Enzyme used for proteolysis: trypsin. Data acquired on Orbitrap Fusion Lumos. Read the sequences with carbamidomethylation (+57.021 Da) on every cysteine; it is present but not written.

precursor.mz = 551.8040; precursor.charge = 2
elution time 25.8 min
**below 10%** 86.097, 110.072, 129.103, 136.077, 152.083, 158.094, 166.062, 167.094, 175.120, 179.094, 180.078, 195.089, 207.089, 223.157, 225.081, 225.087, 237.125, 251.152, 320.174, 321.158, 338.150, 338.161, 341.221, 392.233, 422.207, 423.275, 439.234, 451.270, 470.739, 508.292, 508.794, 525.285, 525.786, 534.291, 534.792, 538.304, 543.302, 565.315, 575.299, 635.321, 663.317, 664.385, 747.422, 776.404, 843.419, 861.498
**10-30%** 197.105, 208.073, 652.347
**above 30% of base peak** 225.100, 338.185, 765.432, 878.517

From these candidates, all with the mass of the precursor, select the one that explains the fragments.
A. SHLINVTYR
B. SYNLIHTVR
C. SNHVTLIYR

Best fit: A
b and y ions matched in the spectrum: 12 for A, 2 for B and 6 for C.

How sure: 99%
Peak identities:
  86.10 immonium L/I
  110.07 immonium H
  136.08 immonium Y
  158.09 y1-NH3
  175.12 y1
  197.11 a2
  207.09 b2-H2O
  223.16 internal HL-CO
  225.10 b2
  251.15 internal HL
  320.17 b3-H2O
  321.16 y2-NH3
  338.19 b3
  341.22 internal LIN
  422.21 y3-NH3
  423.28 a4
  439.23 y3
  451.27 b4
  508.29 y8++
  508.79 y8++ isotope
  538.30 y4
  565.32 b5
  635.32 y5-NH3
  652.35 y5
  664.39 b6
  747.42 b7-H2O
  765.43 b7
  861.50 y7-NH3
  878.52 y7